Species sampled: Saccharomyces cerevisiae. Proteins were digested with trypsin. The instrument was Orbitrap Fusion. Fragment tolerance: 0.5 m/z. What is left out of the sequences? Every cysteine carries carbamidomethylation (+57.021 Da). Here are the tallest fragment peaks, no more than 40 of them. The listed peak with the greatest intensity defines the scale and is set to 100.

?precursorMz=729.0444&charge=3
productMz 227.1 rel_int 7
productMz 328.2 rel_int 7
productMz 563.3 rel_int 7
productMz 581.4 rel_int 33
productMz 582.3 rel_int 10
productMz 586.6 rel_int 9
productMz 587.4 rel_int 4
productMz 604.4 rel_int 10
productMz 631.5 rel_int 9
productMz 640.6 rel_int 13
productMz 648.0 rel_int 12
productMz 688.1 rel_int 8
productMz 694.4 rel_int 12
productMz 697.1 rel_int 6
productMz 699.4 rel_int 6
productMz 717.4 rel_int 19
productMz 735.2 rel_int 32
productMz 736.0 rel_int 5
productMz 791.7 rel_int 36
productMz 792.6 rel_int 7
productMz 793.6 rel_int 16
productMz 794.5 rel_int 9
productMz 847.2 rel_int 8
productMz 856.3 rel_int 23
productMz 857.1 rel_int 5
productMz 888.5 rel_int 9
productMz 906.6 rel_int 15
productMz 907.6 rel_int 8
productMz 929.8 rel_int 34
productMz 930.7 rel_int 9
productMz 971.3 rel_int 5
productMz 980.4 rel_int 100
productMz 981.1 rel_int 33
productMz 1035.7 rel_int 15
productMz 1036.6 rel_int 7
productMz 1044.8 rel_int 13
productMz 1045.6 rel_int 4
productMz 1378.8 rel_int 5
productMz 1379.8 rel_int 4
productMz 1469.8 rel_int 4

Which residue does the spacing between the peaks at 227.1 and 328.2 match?
Spacing 101.1 -> threonine (T), residue mass 101.0.

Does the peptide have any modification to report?
No, none.

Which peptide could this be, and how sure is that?
#1 PETFEIPQAHEIVIPSYSK (0.99)

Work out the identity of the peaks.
{"b(2)+": 227.1, "b(3)+": 328.2, "y(5)-H2O+": 563.3, "y(5)+": 581.4, "y(5)+ 13C": 582.3, "b(5)+": 604.4, "b(11)-H2O++": 631.5, "b(11)++": 640.6, "b(12)-H2O++": 688.1, "y(6)+": 694.4, "b(6)-H2O+": 699.4, "b(6)+": 717.4, "y(13)++": 735.2, "y(14)++": 791.7, "y(7)+": 793.6, "y(7)+ 13C": 794.5, "y(15)-H2O++": 847.2, "y(15)++": 856.3, "y(8)-H2O+": 888.5, "y(8)+": 906.6, "y(8)+ 13C": 907.6, "y(16)++": 929.8, "y(17)-H2O++": 971.3, "y(17)++": 980.4, "y(9)+ or y(18)-H2O++": 1035.7, "y(18)++": 1044.8}